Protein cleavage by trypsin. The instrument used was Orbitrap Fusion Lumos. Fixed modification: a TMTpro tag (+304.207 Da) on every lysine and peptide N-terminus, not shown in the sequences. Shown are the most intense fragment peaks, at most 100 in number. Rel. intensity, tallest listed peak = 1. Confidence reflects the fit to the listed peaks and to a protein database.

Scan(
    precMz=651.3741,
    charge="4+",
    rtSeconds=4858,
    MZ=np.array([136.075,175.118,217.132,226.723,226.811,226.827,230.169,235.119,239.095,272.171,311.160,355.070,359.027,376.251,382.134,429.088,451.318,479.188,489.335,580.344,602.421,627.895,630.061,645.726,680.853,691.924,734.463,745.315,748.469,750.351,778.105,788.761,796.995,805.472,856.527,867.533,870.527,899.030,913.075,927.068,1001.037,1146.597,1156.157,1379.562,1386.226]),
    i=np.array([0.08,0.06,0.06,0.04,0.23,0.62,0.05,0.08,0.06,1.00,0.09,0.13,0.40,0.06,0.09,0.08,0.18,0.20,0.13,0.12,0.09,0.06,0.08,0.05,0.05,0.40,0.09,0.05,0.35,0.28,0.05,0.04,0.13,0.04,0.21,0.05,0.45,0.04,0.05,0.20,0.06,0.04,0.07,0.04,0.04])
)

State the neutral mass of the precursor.
Neutral mass: 2601.467 Da; formula: (m/z − 1.00728) × 4.

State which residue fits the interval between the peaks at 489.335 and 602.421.
It works out to 113.086, which fits leucine or isoleucine (L/I) (residue mass 113.084).

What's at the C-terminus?
Arginine, symbol R.

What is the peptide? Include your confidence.
AIIAAGSRPIQLPFIPHEDPR (prob. 99%)

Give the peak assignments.
175.118,y1+
235.119,internal PH
272.171,y2+
376.251,b1+
382.134,internal HED
479.188,internal PHED
489.335,b2+
602.421,b3+
627.895,b10++
691.924,b11++
748.469,b12++
750.351,y6+
796.995,b13++
870.527,b14++
927.068,b15++
1001.037,y18++